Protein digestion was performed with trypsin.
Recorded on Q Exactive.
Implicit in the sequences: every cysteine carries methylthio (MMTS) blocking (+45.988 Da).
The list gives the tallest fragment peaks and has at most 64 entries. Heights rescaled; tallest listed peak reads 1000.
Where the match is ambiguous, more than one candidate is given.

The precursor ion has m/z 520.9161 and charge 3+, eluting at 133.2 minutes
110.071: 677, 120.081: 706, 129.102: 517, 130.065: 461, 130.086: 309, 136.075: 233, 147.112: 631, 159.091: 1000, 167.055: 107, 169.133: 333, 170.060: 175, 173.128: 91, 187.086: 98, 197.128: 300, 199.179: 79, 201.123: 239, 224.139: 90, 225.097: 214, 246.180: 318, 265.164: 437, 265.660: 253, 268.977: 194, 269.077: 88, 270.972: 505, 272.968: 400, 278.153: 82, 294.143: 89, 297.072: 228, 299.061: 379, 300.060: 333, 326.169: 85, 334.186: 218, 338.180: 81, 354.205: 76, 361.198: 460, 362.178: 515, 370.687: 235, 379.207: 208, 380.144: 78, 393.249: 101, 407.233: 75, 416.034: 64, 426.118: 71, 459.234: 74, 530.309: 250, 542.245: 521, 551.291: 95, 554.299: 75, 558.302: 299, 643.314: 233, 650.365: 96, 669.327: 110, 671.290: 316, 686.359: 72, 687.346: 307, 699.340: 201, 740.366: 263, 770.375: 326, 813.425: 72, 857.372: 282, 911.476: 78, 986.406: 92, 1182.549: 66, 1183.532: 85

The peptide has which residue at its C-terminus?
Residue: lysine (K).

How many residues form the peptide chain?
Residue count: 12.

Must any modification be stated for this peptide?
None.

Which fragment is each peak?
110.071,immonium H
120.081,immonium F
129.102,y1-18
130.086,y1-17
147.112,y1
159.091,immonium W
197.128,y3^2
224.139,b2-18
246.180,y2
269.077,CF-28 internal
297.072,CF internal
326.169,PVE internal
334.186,HPV internal
361.198,b3-18
362.178,b3-17
379.207,b3
393.249,y3
426.118,ECF internal
459.234,b4-17
542.245,y4
558.302,b5-17
671.290,y5
686.359,b6-18
687.346,b6-17
857.372,y6
986.406,y7

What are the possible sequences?
QLHPVEWECFVK [very high]

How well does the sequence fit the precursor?
Referenced to the computed m/z of 520.9161, the error is 0.0 ppm.

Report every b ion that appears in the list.
b3.

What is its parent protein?
1,3-beta-glucan synthase component FKS1 (FKS1, P38631), residues 878 to 889.

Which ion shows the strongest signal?
The peak at m/z 159.091 is assigned to immonium W, which represents the immonium ion of tryptophan.